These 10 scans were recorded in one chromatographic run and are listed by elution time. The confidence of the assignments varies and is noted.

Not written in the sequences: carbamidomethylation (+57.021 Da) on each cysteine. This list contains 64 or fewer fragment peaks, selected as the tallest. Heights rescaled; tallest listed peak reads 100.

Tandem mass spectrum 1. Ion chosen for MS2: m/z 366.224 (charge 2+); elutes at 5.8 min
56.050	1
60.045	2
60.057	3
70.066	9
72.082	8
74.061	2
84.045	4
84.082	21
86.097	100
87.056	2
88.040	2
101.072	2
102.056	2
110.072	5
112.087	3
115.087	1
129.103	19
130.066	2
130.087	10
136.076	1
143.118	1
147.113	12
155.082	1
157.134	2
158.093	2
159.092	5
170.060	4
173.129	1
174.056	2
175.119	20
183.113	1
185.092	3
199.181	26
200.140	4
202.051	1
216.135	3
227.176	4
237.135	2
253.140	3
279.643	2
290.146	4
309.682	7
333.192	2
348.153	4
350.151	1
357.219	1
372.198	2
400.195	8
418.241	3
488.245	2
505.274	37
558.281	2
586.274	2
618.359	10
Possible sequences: {"LLTASAR": 0.15, "LIGSSVR": 0.15}
Measured neutral mass: 730.433 Da
Assigned peaks under the best match: 60.05 -> imm(S); 74.06 -> imm(T); 86.10 -> imm(L/I); 112.09 -> imm(R-NH3); 158.09 -> y1-NH3; 175.12 -> y1; 199.18 -> a2; 227.18 -> b2; 253.14 -> y5++; 309.68 -> y6++; 333.19 -> y3; 357.22 -> p-H2O++; 488.25 -> y5-NH3; 505.27 -> y5; 618.36 -> y6

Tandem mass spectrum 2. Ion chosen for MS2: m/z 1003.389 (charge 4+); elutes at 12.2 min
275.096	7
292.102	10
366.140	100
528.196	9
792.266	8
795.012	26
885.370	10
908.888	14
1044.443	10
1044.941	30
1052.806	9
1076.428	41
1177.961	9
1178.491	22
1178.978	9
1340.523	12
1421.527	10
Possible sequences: no reliable match
Measured neutral mass: 4009.527 Da

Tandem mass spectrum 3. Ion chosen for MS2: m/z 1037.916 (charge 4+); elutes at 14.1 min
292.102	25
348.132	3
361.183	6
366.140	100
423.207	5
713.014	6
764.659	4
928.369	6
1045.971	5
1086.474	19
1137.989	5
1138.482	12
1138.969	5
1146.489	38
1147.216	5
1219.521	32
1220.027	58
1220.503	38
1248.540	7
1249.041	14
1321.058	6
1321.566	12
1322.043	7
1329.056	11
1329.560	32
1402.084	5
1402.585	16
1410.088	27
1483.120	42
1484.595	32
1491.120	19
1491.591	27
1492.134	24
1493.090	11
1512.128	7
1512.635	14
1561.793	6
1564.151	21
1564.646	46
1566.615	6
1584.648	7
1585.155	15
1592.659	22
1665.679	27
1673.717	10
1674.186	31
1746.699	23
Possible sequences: no peptide assigned
Measured neutral mass: 4147.635 Da

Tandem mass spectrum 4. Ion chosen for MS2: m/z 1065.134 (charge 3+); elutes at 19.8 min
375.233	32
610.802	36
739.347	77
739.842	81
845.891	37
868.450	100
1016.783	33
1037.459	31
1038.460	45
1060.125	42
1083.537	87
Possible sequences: {"FGPTCADEKNPCQPNPCHGSAPCHVLSR": 0.60}
Measured neutral mass: 3192.380 Da
Assigned peaks: 375.23 -> y3; 610.80 -> y11++; 739.35 -> y13++; 739.84 -> y13++ iso1; 868.45 -> y7; 1037.46 -> y18++; 1083.54 -> y10

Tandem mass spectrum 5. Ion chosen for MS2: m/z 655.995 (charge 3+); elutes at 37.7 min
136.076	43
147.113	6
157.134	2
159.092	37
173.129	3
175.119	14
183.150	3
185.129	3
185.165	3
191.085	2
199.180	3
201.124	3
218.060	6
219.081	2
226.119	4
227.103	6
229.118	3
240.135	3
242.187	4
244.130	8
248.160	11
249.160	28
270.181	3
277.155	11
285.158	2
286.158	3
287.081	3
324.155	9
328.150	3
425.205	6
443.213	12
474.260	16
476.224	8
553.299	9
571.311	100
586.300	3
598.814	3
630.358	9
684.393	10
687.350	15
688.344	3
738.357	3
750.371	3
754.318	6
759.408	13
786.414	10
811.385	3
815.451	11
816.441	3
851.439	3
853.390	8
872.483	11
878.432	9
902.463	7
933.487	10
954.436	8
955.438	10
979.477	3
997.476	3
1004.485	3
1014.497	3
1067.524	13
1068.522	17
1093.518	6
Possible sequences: no reliable match
Measured neutral mass: 1964.963 Da

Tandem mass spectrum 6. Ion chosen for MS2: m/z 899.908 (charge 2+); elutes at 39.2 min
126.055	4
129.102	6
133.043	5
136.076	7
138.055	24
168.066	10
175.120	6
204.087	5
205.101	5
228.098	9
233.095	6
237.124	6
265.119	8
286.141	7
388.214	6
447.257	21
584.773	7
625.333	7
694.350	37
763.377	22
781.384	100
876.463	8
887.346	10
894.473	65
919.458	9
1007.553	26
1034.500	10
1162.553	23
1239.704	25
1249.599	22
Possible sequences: no peptide assigned
Measured neutral mass: 1797.801 Da

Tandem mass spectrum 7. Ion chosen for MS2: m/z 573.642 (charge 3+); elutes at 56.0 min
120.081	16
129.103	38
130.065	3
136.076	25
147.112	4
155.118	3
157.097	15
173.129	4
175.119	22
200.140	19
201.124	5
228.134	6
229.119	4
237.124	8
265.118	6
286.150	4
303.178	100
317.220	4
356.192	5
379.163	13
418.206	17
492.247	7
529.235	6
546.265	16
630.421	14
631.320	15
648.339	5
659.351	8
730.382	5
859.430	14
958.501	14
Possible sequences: not identified
Measured neutral mass: 1717.904 Da

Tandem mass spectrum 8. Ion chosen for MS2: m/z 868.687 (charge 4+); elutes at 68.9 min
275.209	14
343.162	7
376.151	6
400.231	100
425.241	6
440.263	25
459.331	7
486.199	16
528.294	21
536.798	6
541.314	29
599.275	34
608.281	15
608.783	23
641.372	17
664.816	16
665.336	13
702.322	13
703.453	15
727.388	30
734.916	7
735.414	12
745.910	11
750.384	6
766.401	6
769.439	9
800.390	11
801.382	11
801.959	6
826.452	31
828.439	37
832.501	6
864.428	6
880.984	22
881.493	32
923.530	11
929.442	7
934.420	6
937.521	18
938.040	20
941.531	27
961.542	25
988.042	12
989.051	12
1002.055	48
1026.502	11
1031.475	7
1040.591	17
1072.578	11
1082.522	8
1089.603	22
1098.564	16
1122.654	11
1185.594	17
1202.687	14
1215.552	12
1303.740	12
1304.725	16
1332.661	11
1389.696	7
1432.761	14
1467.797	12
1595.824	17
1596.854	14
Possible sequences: no peptide assigned
Measured neutral mass: 3470.719 Da

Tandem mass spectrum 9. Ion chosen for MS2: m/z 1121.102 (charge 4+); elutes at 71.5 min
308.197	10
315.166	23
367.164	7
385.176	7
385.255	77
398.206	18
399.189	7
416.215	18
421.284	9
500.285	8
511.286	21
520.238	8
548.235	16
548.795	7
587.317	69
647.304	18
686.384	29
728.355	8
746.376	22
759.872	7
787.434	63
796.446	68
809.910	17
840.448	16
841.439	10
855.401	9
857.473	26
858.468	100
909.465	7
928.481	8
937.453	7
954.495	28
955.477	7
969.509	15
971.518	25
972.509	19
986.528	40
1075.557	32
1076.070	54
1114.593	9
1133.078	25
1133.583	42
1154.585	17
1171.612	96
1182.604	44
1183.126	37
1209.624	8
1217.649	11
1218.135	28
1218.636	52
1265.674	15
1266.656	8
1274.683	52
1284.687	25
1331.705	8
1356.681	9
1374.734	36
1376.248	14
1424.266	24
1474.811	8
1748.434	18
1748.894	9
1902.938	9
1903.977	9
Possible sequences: none found
Measured neutral mass: 4480.379 Da

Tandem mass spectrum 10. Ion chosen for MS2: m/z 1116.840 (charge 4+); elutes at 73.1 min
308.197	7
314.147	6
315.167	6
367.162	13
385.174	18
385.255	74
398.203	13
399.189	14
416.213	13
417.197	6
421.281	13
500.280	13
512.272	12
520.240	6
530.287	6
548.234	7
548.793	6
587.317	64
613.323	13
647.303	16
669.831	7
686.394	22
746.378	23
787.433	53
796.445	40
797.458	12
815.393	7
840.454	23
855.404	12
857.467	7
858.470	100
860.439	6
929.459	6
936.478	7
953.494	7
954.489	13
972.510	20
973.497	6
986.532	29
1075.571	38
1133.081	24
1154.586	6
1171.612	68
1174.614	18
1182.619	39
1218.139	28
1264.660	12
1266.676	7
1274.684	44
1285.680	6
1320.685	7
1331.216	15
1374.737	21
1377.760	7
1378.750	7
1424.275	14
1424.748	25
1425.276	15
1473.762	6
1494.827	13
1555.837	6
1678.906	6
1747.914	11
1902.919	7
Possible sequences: unknown
Measured neutral mass: 4463.331 Da

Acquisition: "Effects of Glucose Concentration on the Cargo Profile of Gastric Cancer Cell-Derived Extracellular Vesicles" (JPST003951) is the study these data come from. The material is from Mus musculus. EVs isolated from conditioned media of GAN-KP cells; proteins analysed by LC-MS/MS on a Q Exactive and searched against SwissProt Mus musculus. Experimental condition: strain: GAN-KP gastric cancer cells; material: extracellular vesicles from conditioned medium. Proteolysis was carried out with trypsin. Data were collected on Q Exactive.